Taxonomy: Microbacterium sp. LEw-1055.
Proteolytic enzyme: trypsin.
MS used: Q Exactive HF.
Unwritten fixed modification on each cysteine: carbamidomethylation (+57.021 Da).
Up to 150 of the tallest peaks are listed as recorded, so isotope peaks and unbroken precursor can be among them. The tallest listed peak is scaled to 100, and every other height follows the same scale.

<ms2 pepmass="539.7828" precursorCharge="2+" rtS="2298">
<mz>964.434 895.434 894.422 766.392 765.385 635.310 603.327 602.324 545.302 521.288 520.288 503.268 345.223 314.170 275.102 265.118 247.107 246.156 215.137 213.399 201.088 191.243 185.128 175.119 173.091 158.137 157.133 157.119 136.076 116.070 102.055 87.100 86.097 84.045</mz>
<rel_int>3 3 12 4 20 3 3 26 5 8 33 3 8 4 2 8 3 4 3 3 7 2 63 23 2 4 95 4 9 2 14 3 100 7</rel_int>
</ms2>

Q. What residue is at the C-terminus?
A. R (arginine).

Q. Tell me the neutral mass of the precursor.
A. 1077.551 Da, where the mass equals 2 times (m/z − 1.00728).

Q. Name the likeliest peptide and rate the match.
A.
* ALEYGAEVAR, 99%

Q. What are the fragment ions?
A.
175.119	y(1)
246.156	y(2)
345.223	y(3)
545.302	y(5)
602.324	y(6)
765.385	y(7)
894.422	y(8)
185.128	b(2)
314.170	b(3)
157.133	a(2)
173.091	AE-CO internal
201.088	AE internal
84.045	imm. E-H2O
86.097	imm. L/I
102.055	imm. E
136.076	imm. Y
87.100	imm. L/I iso1
158.137	a(2) iso1
603.327	y(6) iso1
766.392	y(7) iso1

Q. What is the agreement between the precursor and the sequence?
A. With a calculated m/z of 539.7800, the error comes to +5.2 ppm.